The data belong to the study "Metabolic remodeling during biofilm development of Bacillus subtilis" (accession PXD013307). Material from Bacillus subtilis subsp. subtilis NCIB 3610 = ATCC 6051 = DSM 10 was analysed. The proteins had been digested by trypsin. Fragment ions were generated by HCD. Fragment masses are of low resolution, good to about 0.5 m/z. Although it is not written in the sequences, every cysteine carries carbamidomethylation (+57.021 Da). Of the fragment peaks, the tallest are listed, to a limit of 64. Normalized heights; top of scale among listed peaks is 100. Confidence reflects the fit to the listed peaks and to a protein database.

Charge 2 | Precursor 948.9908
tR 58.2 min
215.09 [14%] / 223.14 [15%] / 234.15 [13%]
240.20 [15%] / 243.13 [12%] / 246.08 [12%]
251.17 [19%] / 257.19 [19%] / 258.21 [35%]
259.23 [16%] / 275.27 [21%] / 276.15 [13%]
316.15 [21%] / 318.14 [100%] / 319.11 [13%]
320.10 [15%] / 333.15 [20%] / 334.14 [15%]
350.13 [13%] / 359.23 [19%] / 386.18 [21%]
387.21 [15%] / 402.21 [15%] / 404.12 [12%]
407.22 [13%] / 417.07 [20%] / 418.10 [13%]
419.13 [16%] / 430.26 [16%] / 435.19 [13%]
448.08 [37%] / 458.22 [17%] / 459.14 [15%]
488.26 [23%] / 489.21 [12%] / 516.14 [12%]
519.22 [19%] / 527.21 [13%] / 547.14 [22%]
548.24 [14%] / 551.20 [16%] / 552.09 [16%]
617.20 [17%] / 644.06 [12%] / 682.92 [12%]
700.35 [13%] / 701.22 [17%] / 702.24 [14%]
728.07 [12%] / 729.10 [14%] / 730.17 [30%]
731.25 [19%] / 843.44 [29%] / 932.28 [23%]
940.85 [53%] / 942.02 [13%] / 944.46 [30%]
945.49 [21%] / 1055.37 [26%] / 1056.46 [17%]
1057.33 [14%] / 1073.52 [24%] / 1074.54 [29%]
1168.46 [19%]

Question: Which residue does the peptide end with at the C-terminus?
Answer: Arginine, R.

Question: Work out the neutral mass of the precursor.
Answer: From (m/z − 1.00728) × 2 we get 1895.967 Da.

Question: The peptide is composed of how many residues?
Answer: 16 residues in total.

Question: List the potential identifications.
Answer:
1) KGFDVNYETLIEEIAR | 0.99

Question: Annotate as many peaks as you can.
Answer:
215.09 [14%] ? / 223.14 [15%] ? / 234.15 [13%] ?
240.20 [15%] ? / 243.13 [12%] ? / 246.08 [12%] y2
251.17 [19%] ? / 257.19 [19%] ? / 258.21 [35%] ?
259.23 [16%] ? / 275.27 [21%] ? / 276.15 [13%] ?
316.15 [21%] b3-17 / 318.14 [100%] ? / 319.11 [13%] ?
320.10 [15%] ? / 333.15 [20%] b3 / 334.14 [15%] ?
350.13 [13%] ? / 359.23 [19%] y3 / 386.18 [21%] ?
387.21 [15%] ? / 402.21 [15%] ? / 404.12 [12%] ?
407.22 [13%] ? / 417.07 [20%] ? / 418.10 [13%] ?
419.13 [16%] ? / 430.26 [16%] ? / 435.19 [13%] ?
448.08 [37%] b4 / 458.22 [17%] ? / 459.14 [15%] ?
488.26 [23%] y4 / 489.21 [12%] ? / 516.14 [12%] ?
519.22 [19%] a5 / 527.21 [13%] ? / 547.14 [22%] b5
548.24 [14%] ? / 551.20 [16%] ? / 552.09 [16%] ?
617.20 [17%] y5 / 644.06 [12%] ? / 682.92 [12%] ?
700.35 [13%] ? / 701.22 [17%] ? / 702.24 [14%] ?
728.07 [12%] ? / 729.10 [14%] ? / 730.17 [30%] y6
731.25 [19%] y6 13C / 843.44 [29%] y7 / 932.28 [23%] ?
940.85 [53%] prec-17^2+ / 942.02 [13%] ? / 944.46 [30%] y8
945.49 [21%] y8 13C / 1055.37 [26%] ? / 1056.46 [17%] ?
1057.33 [14%] ? / 1073.52 [24%] y9 / 1074.54 [29%] ?
1168.46 [19%] ?

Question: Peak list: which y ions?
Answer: y2, y3, y4, y5, y6, y7, y8 and y9.

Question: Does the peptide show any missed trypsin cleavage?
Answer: missed=1; after K1.

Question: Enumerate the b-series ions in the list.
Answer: b3, b4 and b5.